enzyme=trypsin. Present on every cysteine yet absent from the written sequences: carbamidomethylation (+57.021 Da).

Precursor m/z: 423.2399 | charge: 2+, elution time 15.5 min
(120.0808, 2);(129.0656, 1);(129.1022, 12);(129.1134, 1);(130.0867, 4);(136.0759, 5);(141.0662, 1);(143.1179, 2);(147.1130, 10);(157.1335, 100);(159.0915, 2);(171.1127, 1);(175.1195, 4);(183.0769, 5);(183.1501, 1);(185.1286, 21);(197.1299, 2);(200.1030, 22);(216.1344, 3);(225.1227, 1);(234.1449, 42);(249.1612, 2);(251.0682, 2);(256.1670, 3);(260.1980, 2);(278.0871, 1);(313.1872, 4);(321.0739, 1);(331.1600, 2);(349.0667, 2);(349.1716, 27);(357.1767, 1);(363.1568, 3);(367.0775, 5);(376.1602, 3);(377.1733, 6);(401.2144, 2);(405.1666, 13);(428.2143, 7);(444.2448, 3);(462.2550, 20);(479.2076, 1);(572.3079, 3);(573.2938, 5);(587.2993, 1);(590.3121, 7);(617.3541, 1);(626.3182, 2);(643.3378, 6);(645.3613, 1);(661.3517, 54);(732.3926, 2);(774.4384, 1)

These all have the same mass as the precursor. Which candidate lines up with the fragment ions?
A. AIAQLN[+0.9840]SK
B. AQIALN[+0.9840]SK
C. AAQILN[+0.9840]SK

(A)
Matched b and y ion counts: 9 for A, 7 for B and 5 for C.

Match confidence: high
Interpreted peaks: 129.10 = y1-H2O, 130.09 = y1-NH3, 147.11 = y1, 157.13 = a2, 185.13 = b2, 200.10 = int(AQ), 216.13 = y2-H2O, 234.14 = y2, 256.17 = b3, 313.19 = int(IAQ), 331.16 = y3-H2O, 349.17 = y3, 357.18 = int(QLN[+0.9840]), 428.21 = int(AQLN[+0.9840]), 444.24 = y4-H2O, 462.26 = y4, 572.31 = y5-H2O, 573.29 = y5-NH3, 590.31 = y5, 643.34 = y6-H2O, 661.35 = y6, 774.44 = y7